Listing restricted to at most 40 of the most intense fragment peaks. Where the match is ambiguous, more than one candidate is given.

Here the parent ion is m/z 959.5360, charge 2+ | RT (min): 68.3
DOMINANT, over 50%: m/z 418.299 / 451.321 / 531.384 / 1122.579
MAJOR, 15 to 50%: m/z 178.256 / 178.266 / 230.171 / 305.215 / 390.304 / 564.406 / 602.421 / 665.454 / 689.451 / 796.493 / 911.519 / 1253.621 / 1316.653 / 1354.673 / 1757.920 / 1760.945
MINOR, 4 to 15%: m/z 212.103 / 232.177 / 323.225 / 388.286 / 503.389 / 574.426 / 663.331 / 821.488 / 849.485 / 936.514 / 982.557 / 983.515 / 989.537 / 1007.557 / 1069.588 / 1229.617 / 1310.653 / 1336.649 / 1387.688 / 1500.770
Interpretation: [+304.2071]-LLASC[+57.0215]SADMTIK[+304.2071] (confidence 0.99)
Molecular formula: C70[13C]14H146N16[15N]4O25S2; Calculated monoisotopic mass: 1917.0561 Da; Mass error: +0.7 ppm; Bonds covered: 11 of 11; Observed mass: 1917.057 Da
Peaks accounted for: 418.30 -> b_1, 451.32 -> y_1, 531.38 -> b_2, 1122.58 -> b_8, 602.42 -> b_3, 390.30 -> a_1, 305.22 -> tag ion, 796.49 -> y_4, 665.45 -> y_3, 564.41 -> y_2, 1354.67 -> b_10, 689.45 -> b_4, 1253.62 -> b_9, 911.52 -> y_5, 1316.65 -> y_9, 1387.69 -> y_10, 1336.65 -> b_10-18, 849.49 -> b_5, 1069.59 -> y_7, 1229.62 -> y_8, 982.56 -> y_6, 936.51 -> b_6, 1500.77 -> y_11, 1007.56 -> b_7, 821.49 -> a_5, 574.43 -> a_3, 503.39 -> a_2, 989.54 -> b_7-18

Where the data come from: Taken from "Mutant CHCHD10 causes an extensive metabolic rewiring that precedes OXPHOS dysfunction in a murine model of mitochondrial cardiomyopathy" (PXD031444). Source species: Mus musculus. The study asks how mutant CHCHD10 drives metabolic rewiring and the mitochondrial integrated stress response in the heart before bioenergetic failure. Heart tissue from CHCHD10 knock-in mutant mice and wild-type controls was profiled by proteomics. Experimental condition: material: heart. Protein cleavage by trypsin. MS instrument: Orbitrap Fusion Lumos | fragmentation: HCD.